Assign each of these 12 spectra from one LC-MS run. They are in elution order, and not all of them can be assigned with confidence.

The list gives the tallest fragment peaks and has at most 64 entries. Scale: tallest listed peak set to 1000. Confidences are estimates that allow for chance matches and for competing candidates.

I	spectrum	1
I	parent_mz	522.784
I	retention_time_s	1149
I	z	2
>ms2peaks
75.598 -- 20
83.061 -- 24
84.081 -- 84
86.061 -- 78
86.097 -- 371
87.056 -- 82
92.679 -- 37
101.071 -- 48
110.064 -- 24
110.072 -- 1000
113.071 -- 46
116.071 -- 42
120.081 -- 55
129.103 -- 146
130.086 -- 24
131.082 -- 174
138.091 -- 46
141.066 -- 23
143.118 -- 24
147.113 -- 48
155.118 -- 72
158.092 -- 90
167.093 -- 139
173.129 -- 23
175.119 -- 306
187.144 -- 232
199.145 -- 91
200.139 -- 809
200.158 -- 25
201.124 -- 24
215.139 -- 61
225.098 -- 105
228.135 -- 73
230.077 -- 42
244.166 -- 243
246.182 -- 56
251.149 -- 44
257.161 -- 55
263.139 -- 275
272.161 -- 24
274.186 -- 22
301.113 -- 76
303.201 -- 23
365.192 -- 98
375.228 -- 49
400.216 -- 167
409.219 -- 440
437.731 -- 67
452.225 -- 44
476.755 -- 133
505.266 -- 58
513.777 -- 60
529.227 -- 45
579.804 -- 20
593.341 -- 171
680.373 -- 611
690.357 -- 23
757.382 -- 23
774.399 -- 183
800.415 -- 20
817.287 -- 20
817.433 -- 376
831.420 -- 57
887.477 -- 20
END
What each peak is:
- 175.119: y1
- 274.186: y2
- 593.341: y5
- 680.373: y6
- 817.433: y7
- 409.219: y7²⁺
- 228.135: b2
- 365.192: b3
- 452.225: b4
- 158.092: y1-NH3
- 257.161: y2-NH3
- 400.216: y7-H2O²⁺
- 87.056: a1
- 200.139: a2
- 513.777: precursor-H2O²⁺
- 173.129: internal TV-CO
- 201.124: internal TV
- 225.098: internal HS
- 251.149: internal LH
- 86.097: Imm-L/I
- 110.072: Imm-H
- 120.081: Imm-F
Suggested sequence: (+57.02)-GLHSAFTVR
Probability: 70%
Other candidates: none close
Precursor neutral mass: 1043.553 Da

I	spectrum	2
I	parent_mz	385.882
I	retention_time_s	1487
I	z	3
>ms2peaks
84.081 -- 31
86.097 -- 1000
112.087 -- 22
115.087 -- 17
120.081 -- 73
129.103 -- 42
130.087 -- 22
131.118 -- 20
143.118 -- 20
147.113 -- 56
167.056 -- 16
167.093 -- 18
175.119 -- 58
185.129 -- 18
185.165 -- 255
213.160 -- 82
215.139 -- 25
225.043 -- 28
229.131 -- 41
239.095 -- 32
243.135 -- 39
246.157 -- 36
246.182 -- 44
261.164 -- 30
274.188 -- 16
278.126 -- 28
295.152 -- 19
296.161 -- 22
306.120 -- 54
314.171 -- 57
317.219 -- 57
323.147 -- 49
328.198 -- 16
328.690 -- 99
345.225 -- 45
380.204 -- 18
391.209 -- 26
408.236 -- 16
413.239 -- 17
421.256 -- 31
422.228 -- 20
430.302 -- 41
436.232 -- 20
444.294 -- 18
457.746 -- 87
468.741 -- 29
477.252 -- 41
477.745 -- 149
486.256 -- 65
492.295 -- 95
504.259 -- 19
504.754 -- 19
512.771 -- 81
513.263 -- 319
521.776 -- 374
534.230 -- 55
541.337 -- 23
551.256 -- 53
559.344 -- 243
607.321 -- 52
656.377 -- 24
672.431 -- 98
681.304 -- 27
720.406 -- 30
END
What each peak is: no ion series assigned
Suggested sequence: no reliable match
Precursor neutral mass: 1154.624 Da

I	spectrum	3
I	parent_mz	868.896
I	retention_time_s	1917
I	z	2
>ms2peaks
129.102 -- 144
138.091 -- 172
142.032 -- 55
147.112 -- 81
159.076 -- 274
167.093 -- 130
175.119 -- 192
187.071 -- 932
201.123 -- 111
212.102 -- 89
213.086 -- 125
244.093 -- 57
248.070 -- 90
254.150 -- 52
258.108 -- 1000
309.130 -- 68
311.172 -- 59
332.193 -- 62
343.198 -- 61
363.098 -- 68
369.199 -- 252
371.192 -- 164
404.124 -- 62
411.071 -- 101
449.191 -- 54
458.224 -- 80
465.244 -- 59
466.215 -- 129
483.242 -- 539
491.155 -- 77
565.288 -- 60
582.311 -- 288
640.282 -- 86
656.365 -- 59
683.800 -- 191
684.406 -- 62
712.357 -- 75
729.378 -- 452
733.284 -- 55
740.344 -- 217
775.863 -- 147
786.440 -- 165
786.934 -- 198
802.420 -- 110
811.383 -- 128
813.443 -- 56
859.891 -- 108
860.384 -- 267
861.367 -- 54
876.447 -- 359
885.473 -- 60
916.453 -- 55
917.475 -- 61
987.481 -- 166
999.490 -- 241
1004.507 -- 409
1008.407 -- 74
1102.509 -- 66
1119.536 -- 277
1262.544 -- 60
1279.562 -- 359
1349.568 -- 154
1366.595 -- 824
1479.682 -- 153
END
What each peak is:
- 175.119: y1
- 369.199: y2
- 483.242: y3
- 582.311: y4
- 729.378: y5
- 876.447: y6
- 1004.507: y7
- 1119.536: y8
- 1279.562: y9
- 640.282: y9²⁺
- 1366.595: y10
- 683.800: y10²⁺
- 1479.682: y11
- 740.344: y11²⁺
- 775.863: y12²⁺
- 811.383: y13²⁺
- 187.071: b2
- 258.108: b3
- 371.192: b4
- 458.224: b5
- 733.284: b7
- 1008.407: b9
- 466.215: y3-NH3
- 565.288: y4-NH3
- 712.357: y5-NH3
- 987.481: y7-NH3
- 1102.509: y8-NH3
- 1262.544: y9-NH3
- 1349.568: y10-NH3
- 159.076: a2
- 343.198: a4
- 859.891: precursor-H2O²⁺
- 860.384: precursor-NH3²⁺
- 201.123: internal LS
- 244.093: internal DQ
- 248.070: internal SC(+57.02)
- 309.130: internal NH(+57.02)
- 363.098: internal SC(+57.02)D
- 404.124: internal C(+57.02)DQ
- 491.155: internal SC(+57.02)DQ
Suggested sequence: DAALSC(+57.02)DQFFVNH(+57.02)R
Probability: 90%
Other candidates: none close
Bonds covered: 13 of 13 | Precursor neutral mass: 1735.777 Da | Stretches of unproven order: none

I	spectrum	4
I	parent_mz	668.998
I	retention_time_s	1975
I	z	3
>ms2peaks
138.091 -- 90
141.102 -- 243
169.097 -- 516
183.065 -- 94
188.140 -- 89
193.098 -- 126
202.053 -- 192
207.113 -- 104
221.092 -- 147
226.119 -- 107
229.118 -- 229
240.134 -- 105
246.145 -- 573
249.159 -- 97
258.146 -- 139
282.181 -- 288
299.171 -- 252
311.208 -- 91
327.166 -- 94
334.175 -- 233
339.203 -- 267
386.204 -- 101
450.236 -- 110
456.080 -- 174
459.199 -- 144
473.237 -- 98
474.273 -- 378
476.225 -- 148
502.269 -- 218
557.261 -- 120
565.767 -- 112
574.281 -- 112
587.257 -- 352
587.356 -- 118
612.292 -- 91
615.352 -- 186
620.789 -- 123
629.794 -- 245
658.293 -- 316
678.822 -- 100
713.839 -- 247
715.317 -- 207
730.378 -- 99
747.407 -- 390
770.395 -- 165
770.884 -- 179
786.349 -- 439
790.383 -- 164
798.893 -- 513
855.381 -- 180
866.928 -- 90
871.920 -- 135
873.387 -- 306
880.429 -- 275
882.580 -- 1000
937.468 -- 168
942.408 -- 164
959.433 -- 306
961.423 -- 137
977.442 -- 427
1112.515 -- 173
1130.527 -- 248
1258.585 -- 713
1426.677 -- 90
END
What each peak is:
- 246.145: y2
- 747.407: y7
- 459.199: b4
- 587.257: b5
- 658.293: b6
- 715.317: b7
- 786.349: b8
- 873.387: b9
- 1130.527: b11
- 565.767: b11²⁺
- 1258.585: b12
- 629.794: b12²⁺
- 1426.677: b14
- 713.839: b14²⁺
- 798.893: b16²⁺
- 880.429: b17²⁺
- 229.118: y2-NH3
- 730.378: y7-NH3
- 855.381: b9-H2O
- 942.408: b10-H2O
- 1112.515: b11-H2O
- 620.789: b12-H2O²⁺
- 790.383: b16-NH3²⁺
- 871.920: b17-NH3²⁺
- 207.113: a2
- 141.102: internal PA-CO
- 169.097: internal PA
- 193.098: internal GY-CO
- 221.092: internal GY
- 226.119: internal QP
- 240.134: internal SK(+42.01)-H2O
- 258.146: internal SK(+42.01)
- 282.181: internal PAL
- 299.171: internal K(+42.01)Q
- 334.175: internal LGY
- 339.203: internal PALG
- 386.204: internal SK(+42.01)Q
- 473.237: internal SSK(+42.01)Q
- 502.269: internal PALGY
- 615.352: internal PALGYL
Suggested sequence: SFSHQAGASSK(+42.01)QPALGYLN
Probability: 90%
Other candidates: none close
Bonds covered: 11 of 18 | Precursor neutral mass: 2003.972 Da | Stretches of unproven order: S1-H4, S10-K11, P13-A14, L15-G16, L18-N19

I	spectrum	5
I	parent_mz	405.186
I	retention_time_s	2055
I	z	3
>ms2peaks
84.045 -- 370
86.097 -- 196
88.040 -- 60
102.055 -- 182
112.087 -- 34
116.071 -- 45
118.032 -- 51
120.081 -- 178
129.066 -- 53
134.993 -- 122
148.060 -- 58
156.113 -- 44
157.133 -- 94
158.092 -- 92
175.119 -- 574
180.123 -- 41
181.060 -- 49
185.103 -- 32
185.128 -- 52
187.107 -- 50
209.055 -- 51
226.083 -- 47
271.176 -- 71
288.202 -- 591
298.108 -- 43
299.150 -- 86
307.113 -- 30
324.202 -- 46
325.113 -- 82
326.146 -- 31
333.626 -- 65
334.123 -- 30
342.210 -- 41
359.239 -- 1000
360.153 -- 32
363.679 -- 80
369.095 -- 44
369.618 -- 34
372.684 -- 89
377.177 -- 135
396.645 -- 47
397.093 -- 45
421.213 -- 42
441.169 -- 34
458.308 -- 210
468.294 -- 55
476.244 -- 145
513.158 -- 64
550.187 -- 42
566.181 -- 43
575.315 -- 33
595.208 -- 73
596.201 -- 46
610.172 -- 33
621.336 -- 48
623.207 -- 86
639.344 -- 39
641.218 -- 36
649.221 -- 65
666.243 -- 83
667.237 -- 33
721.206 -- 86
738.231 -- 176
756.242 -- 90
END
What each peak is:
- 175.119: y1
- 288.202: y2
- 359.239: y3
- 180.123: y3²⁺
- 458.308: y4
- 299.150: y5²⁺
- 372.684: y6²⁺
- 421.213: y7²⁺
- 756.242: b6
- 158.092: y1-NH3
- 271.176: y2-NH3
- 342.210: y3-NH3
- 363.679: y6-H2O²⁺
- 226.083: b2-H2O
- 738.231: b6-H2O
- 102.055: a1
- 157.133: internal AL-CO
- 185.128: internal AL
- 513.158: internal EPFD(+23.96)
- 84.045: Imm-E-H2O
- 86.097: Imm-L/I
- 112.087: Imm-R-NH3
- 120.081: Imm-F
Suggested sequence: ENEPFDVALR with an aluminium ion in place of three protons (+23.958 Da) (unlocalised)
Probability: 90%
Other candidates: none close
Precursor neutral mass: 1212.536 Da

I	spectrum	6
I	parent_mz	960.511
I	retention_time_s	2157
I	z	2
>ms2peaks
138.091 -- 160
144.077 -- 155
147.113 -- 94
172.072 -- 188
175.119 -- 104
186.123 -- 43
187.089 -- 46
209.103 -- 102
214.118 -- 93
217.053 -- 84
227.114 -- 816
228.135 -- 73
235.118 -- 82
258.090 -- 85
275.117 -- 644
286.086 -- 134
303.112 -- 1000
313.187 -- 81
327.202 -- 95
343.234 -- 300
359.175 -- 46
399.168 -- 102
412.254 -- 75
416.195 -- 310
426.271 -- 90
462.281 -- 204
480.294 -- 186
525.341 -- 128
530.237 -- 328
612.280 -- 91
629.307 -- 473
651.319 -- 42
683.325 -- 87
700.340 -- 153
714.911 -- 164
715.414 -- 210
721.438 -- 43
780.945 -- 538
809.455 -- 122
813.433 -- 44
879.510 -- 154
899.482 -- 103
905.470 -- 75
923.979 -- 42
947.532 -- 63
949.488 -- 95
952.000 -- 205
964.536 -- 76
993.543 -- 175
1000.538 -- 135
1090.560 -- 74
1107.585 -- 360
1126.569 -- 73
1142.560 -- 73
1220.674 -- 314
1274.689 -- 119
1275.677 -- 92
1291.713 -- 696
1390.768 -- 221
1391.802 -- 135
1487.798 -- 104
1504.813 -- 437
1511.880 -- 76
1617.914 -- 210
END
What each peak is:
- 147.113: y1
- 343.234: y3
- 480.294: y4
- 721.438: y6
- 879.510: y8
- 993.543: y9
- 1107.585: y10
- 1220.674: y11
- 1291.713: y12
- 1390.768: y13
- 1504.813: y14
- 1617.914: y15
- 809.455: y15²⁺
- 172.072: b1
- 303.112: b2
- 416.195: b3
- 530.237: b4
- 629.307: b5
- 700.340: b6
- 813.433: b7
- 462.281: y4-H2O
- 1090.560: y10-NH3
- 1274.689: y12-NH3
- 1487.798: y14-NH3
- 286.086: b2-NH3
- 399.168: b3-NH3
- 612.280: b5-NH3
- 683.325: b6-NH3
- 144.077: a1
- 275.117: a2
- 952.000: precursor-NH3²⁺
- 186.123: internal NV-CO
- 214.118: internal NV
- 228.135: internal IN
- 235.118: internal HP
- 327.202: internal INV
- 359.175: internal MIN
Suggested sequence: (+57.02)-NMINVALNNGTLQHPVK
Probability: 55%
Other candidates: NM(+57.02)INVALNNGTLQHPVK 25%
These differ only in where the modification sits.
Precursor neutral mass: 1919.007 Da

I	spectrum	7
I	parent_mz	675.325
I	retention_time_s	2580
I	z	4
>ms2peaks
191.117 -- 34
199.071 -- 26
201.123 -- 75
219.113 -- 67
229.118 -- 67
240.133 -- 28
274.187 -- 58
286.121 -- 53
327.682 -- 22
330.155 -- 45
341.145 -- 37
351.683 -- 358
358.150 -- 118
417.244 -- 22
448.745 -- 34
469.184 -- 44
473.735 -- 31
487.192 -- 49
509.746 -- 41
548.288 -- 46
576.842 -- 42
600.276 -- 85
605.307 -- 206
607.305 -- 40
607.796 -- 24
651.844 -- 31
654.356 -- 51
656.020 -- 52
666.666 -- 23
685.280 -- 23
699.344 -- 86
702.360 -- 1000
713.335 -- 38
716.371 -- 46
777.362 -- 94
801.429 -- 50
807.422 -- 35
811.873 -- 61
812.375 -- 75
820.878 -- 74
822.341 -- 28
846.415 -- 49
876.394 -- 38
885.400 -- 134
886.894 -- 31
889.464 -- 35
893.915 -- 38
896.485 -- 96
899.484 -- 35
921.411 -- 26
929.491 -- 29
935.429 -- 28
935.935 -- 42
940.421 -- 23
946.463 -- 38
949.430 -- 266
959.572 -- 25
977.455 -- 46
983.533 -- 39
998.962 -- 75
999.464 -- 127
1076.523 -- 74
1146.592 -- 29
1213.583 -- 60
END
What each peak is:
- 417.244: y3
- 548.288: y4
- 605.307: y5
- 702.360: y6
- 351.683: y6²⁺
- 801.429: y7
- 929.491: y8
- 811.873: y14²⁺
- 358.150: b2
- 487.192: b3
- 600.276: b4
- 699.344: b5
- 846.415: b6
- 977.455: b7
- 1076.523: b8
- 1213.583: b9
- 713.335: b11²⁺
- 777.362: b12²⁺
- 820.878: b13²⁺
- 885.400: b14²⁺
- 949.430: b15²⁺
- 998.962: b16²⁺
- 469.184: b3-H2O
- 876.394: b14-H2O²⁺
- 940.421: b15-H2O²⁺
- 330.155: a2
- 286.121: internal PGM
- 341.145: internal PDQ
- 685.280: internal PDQSEQ
- 812.375: y14²⁺ iso1
- 999.464: b16²⁺ iso1
Suggested sequence: H(+57.02)YEIVFMVHPDQSEQVPGMIER
Probability: 60%
Other candidates: (+57.02)-HYEIVFMVHPDQSEQVPGMIER 10%
These differ only in where the modification sits.
Precursor neutral mass: 2697.271 Da

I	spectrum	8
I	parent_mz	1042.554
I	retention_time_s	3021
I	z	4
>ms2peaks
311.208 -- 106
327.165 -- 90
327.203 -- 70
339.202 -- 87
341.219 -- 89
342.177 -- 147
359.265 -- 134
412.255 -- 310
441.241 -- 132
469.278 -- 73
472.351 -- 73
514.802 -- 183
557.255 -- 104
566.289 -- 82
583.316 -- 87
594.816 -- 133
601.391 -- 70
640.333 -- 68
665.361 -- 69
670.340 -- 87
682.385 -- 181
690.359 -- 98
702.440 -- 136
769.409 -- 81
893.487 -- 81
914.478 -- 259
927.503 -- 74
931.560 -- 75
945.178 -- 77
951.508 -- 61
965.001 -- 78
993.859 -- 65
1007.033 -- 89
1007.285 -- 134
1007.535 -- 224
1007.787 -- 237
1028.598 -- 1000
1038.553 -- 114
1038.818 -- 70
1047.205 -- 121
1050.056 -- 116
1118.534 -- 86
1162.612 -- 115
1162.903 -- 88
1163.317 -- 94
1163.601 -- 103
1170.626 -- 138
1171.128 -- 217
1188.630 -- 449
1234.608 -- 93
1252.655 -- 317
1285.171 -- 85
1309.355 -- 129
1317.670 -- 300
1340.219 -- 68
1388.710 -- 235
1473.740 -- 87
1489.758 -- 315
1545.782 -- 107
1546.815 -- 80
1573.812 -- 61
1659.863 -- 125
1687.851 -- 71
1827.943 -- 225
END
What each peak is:
- 359.265: y3
- 472.351: y4
- 601.391: y5
- 702.440: y6
- 1028.598: y9
- 514.802: y9²⁺
- 1188.630: y10
- 594.816: y10²⁺
- 1317.670: y11
- 1388.710: y12
- 1489.758: y13
- 1659.863: y15
- 1827.943: y17
- 914.478: y17²⁺
- 1162.612: y32³⁺
- 1252.655: y35³⁺
- 1309.355: y36³⁺
- 1007.033: y37⁴⁺
- 412.255: b4
- 469.278: b5
- 583.316: b6
- 682.385: b7
- 1050.056: b20²⁺
- 1170.626: b22²⁺
- 893.487: b26³⁺
- 993.859: b29³⁺
- 1047.205: b30³⁺
- 566.289: b6-NH3
- 665.361: b7-NH3
- 327.165: internal PTQ
- 327.203: internal VK(+42.01)G
- 339.202: internal QLP
- 341.219: internal AVK(+42.01)
- 342.177: internal K(+42.01)GN
- 557.255: internal PTQTE
- 670.340: internal PTQTEI
- 690.359: internal PVDHQL
- 1007.285: y37⁴⁺ iso1
- 1007.535: y37⁴⁺ iso2
- 1007.787: y37⁴⁺ iso3
- 1171.128: b22²⁺ iso1
Suggested sequence: AAVK(+42.01)GNVINLSLGFSHPVDHQLPAGITAEC(+57.02)PTQTEIVLK
Probability: 40%
Other candidates: none close
Precursor neutral mass: 4166.187 Da

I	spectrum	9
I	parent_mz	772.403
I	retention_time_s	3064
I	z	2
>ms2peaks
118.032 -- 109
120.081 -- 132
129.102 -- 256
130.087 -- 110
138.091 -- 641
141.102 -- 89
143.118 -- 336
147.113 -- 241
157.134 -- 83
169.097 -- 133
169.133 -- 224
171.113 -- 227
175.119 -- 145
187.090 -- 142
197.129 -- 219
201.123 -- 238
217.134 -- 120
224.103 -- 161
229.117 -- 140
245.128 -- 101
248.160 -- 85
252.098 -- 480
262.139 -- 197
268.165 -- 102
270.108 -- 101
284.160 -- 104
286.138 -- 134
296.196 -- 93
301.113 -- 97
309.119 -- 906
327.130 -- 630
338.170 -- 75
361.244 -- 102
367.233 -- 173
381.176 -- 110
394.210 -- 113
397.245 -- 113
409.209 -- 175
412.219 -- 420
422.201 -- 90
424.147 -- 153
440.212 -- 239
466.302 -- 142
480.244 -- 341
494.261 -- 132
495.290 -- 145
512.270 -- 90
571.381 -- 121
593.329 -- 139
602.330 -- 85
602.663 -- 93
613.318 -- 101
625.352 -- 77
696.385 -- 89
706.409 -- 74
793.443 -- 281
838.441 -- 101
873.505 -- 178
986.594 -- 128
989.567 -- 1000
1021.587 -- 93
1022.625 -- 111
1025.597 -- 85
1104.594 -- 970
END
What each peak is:
- 147.113: y1
- 262.139: y2
- 409.209: y3
- 480.244: y4
- 593.329: y5
- 706.409: y6
- 793.443: y7
- 989.567: y9
- 495.290: y9²⁺
- 1104.594: y10
- 270.108: b3
- 327.130: b4
- 440.212: b5
- 129.102: y1-H2O
- 130.087: y1-NH3
- 252.098: b3-H2O
- 309.119: b4-H2O
- 422.201: b5-H2O
- 412.219: a5
- 143.118: internal GI-CO
- 169.133: internal PV-CO
- 171.113: internal GI
- 197.129: internal PV
- 201.123: internal SL
- 229.117: internal ID
- 284.160: internal PVS
- 286.138: internal GID
- 397.245: internal PVSL
- 120.081: Imm-F
Suggested sequence: D(-18.01)ATGIDPVSLIAFDK
Probability: 60%
Other candidates: DAT(-18.01)GIDPVSLIAFDK 25%
These differ only in where the modification sits.
Precursor neutral mass: 1542.791 Da

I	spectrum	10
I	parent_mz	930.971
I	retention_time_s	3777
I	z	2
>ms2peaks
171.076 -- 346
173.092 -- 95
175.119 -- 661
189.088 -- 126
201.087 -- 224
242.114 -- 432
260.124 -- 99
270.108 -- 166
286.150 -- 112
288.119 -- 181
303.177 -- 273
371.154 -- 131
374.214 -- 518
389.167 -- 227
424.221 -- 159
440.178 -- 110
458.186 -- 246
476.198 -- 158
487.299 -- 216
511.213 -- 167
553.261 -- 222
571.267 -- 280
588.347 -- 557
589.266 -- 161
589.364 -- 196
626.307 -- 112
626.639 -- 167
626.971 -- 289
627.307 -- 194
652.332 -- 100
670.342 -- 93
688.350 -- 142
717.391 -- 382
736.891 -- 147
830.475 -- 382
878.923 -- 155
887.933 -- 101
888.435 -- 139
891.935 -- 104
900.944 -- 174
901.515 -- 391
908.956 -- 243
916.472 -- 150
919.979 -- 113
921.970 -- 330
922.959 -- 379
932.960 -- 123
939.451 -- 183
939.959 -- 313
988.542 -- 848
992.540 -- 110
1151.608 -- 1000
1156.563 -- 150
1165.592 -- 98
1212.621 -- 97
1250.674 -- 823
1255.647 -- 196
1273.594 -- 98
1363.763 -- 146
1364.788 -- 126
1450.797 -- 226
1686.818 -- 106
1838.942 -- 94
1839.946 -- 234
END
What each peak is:
- 175.119: y1
- 303.177: y2
- 374.214: y3
- 487.299: y4
- 588.347: y5
- 717.391: y6
- 830.475: y7
- 901.515: y8
- 988.542: y9
- 1151.608: y10
- 1250.674: y11
- 1363.763: y12
- 1450.797: y13
- 189.088: b2
- 260.124: b3
- 1273.594: b12
- 1686.818: b16
- 286.150: y2-NH3
- 171.076: b2-H2O
- 242.114: b3-H2O
- 921.970: precursor-H2O²⁺
- 173.092: internal TA
Suggested sequence: STAESIVYSALETLAQR with a sodium ion in place of a proton (+21.982 Da) (unlocalised)
Probability: 90%
Other candidates: none close
Precursor neutral mass: 1859.927 Da

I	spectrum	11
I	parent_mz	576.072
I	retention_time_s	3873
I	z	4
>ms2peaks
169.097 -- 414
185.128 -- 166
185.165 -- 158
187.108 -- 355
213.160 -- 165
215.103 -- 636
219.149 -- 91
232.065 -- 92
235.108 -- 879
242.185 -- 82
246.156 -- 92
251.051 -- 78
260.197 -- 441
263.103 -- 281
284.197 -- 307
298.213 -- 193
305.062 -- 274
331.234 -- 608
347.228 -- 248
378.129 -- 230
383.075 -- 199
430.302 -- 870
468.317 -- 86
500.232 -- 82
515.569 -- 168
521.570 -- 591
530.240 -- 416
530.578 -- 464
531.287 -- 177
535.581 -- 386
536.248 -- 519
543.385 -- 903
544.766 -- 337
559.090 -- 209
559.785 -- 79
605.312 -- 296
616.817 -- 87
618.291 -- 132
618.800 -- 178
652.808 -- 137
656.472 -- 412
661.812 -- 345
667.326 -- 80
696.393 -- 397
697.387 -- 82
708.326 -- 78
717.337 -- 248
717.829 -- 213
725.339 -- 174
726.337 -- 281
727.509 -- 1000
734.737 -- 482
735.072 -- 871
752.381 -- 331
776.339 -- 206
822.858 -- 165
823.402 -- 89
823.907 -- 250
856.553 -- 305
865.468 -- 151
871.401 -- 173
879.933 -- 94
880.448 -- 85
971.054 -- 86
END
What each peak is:
- 260.197: y2
- 331.234: y3
- 430.302: y4
- 543.385: y5
- 656.472: y6
- 727.509: y7
- 856.553: y8
- 696.393: y18³⁺
- 734.737: y19³⁺
- 215.103: b2
- 823.402: b14²⁺
- 242.185: y2-H2O
- 187.108: a2
- 284.197: internal LVA
- 298.213: internal ALL
- 378.129: internal DFD
- 735.072: y19³⁺ iso1
Suggested sequence: VDFDADK(+57.02)LKENLEALLVALK
Probability: 10%
Other candidates: VDFDADKLK(+57.02)ENLEALLVALK 10%; VDFDADKLKE(+57.02)NLEALLVALK 5%; VDFDAD(+57.02)KLKENLEALLVALK 5%
These differ only in where the modification sits.
Precursor neutral mass: 2300.259 Da

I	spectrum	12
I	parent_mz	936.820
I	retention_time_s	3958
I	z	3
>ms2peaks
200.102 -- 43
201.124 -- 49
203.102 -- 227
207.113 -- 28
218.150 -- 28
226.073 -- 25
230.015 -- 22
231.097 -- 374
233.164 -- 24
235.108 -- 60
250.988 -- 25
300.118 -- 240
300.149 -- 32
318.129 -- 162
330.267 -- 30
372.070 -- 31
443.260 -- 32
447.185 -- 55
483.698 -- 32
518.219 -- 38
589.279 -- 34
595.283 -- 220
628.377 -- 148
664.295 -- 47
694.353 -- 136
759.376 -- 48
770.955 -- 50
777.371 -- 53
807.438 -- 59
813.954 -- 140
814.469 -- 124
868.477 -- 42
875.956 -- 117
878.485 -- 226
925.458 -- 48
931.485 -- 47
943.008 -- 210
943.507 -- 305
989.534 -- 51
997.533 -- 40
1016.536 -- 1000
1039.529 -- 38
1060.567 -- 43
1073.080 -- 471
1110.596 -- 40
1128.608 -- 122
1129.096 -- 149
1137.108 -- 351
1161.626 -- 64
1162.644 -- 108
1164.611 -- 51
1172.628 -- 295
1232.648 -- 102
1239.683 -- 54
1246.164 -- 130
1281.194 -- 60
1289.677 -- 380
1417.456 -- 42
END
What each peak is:
- 628.377: y6
- 813.954: y14²⁺
- 878.485: y15²⁺
- 943.008: y16²⁺
- 1016.536: y17²⁺
- 1073.080: y18²⁺
- 1137.108: y19²⁺
- 1172.628: y20²⁺
- 1246.164: y21²⁺
- 1289.677: y22²⁺
- 231.097: b2
- 318.129: b3
- 664.295: b6
- 777.371: b7
- 997.533: y9-NH3
- 300.118: b3-H2O
- 447.185: b4-H2O
- 518.219: b5-H2O
- 203.102: a2
- 200.102: internal AQ
- 201.124: internal SL
- 207.113: internal SF-CO
- 235.108: internal SF
- 943.507: y16²⁺ iso1
Suggested sequence: TESFAQLFEESLK(+42.01)EIETRPGSIVR
Probability: 40%
Other candidates: none close
Precursor neutral mass: 2807.438 Da

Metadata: Recorded for this sample: method: data-dependent acquisition. Proteins were cut into peptides with trypsin. Fragmentation | HCD.